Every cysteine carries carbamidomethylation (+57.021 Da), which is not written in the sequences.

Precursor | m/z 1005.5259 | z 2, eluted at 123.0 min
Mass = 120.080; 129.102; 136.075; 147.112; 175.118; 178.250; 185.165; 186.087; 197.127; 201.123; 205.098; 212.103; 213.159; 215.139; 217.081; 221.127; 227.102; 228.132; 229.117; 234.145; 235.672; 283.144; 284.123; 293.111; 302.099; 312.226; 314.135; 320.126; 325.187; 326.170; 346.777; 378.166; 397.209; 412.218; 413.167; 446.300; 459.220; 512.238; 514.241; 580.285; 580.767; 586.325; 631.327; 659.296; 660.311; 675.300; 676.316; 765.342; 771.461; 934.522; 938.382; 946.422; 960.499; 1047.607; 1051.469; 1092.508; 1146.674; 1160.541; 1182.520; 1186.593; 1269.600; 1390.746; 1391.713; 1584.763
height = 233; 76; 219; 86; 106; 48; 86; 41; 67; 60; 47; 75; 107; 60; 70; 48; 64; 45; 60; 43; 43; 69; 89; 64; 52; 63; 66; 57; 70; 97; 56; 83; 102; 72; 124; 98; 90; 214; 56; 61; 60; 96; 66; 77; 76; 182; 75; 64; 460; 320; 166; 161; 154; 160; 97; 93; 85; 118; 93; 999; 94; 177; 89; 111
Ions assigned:
* 147.112 = y1 +K
* 446.300 = y4 +SVL
* 771.461 = y7 +PVE
* 934.522 = y8 +Y
* 1047.607 = y9 +L
* 1146.674 = y10 +V
* 1390.746 = y12 +ED
* 129.102 = y1-H2O
* 212.103 = b3-H2O
* 325.187 = b4-H2O
* 946.422 = b9-NH3
* 326.170 = int(PVE)
* 136.075 = imm Y
ID: AGTLNYEDVLYPVESVLK, 0.90
Mods: none
Elemental formula: C92H144N20O30
Monoisotopic mass: 2009.0357 Da
Cleavages seen: 7 of 17
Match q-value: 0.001
Termini: one end was not made by the enzyme

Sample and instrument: Source organism: Staphylococcus aureus. The digesting enzyme was trypsin. MS used: Orbitrap Fusion Lumos.